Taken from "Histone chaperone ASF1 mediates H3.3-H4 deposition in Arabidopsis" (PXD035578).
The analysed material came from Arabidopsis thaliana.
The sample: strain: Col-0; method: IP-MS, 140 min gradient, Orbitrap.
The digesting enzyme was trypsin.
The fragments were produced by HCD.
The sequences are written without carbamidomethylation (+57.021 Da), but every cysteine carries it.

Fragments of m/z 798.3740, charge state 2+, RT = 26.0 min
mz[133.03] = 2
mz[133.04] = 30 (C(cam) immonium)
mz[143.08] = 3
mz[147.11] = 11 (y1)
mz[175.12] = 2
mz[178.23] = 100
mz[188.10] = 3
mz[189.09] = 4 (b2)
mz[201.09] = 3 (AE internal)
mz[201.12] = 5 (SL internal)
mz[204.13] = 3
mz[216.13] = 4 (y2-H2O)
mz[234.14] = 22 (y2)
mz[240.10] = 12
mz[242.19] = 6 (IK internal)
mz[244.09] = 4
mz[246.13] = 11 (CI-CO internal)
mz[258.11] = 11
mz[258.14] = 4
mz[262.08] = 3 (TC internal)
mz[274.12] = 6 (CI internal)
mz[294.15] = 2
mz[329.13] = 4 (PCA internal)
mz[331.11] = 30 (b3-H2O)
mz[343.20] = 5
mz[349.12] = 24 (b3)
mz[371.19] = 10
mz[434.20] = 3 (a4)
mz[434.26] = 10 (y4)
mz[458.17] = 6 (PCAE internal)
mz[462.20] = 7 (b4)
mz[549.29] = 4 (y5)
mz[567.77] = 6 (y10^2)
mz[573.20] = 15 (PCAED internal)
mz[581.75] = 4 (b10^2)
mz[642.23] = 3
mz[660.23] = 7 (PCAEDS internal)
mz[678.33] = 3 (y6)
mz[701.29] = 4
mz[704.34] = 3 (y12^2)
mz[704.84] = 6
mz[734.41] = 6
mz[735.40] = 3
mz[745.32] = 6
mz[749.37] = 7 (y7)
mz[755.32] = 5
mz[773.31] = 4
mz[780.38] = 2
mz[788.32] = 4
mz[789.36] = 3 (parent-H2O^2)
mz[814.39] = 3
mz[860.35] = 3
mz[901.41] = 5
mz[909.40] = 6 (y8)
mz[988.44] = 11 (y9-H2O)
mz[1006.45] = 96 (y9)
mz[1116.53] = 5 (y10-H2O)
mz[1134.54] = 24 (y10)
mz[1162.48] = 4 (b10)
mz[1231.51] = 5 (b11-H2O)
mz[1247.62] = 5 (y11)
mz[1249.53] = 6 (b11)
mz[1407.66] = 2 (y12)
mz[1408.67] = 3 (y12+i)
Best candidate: STCIKPCAEDSLSK (99%)
Error: +0.2 ppm
Cleavages seen: 12 of 13
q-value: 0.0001
Order not shown by the fragments: S1-T2